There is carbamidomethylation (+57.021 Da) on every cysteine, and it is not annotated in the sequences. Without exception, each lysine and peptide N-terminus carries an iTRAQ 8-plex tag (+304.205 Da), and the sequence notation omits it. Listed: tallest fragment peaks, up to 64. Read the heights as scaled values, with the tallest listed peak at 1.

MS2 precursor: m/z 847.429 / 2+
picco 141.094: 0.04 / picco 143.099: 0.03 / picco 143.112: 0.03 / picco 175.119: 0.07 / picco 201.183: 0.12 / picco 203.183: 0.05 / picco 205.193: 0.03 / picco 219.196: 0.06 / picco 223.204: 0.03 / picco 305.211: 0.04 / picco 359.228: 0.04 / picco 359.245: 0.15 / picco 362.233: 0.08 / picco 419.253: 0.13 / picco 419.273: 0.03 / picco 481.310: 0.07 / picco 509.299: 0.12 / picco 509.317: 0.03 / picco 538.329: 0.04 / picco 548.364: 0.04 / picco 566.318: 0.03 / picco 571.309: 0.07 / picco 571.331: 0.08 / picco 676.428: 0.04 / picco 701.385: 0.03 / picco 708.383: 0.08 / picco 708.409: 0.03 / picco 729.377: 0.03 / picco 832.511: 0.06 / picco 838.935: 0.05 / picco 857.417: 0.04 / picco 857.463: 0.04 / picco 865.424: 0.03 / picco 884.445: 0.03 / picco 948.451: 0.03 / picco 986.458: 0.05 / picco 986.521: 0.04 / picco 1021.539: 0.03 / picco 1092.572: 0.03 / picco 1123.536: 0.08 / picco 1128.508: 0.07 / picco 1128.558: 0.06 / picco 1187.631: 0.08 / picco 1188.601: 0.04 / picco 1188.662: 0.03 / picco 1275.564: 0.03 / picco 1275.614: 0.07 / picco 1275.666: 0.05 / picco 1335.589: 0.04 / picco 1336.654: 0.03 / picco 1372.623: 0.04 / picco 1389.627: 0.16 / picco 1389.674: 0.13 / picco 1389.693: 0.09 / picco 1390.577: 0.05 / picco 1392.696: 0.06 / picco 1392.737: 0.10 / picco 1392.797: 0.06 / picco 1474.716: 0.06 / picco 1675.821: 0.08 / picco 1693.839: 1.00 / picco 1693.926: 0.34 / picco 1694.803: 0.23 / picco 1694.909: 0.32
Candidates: {"NFYQEHPDLAR": "99%"}
Elemental formula: C69[13C]7H112N21[15N]O22; Calculated monoisotopic mass: 1692.8527 Da; Matched intensity: 19%; Protein: Probable ATP-dependent RNA helicase DDX5 (DDX5, A0ABI7ZW51); Location: 72-82; Precursor neutral mass: 1692.843 Da; Residues whose order the peaks leave open: P7-D8, L9-A10
Peak assignments: 359.245 = y3 | 419.253 = b1 | 708.383 = y6 | 571.331 = y5 | 1123.536 = b6 | 1275.614 = y10 | 175.119 = y1 | 1128.558 = y9 | 838.935 = p-NH3++ | 538.329 = a2 | 857.463 = b4 | 305.211 = cleaved tag | 729.377 = b3 | 566.318 = b2 | 948.451 = y8-NH3 | 701.385 = a3

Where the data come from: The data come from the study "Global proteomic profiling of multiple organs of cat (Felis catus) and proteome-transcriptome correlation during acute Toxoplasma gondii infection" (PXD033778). Taxon: Felis catus. The sample: time: 7 days post-infection. The proteins were cleaved with trypsin. Spectra were acquired on TripleTOF 5600.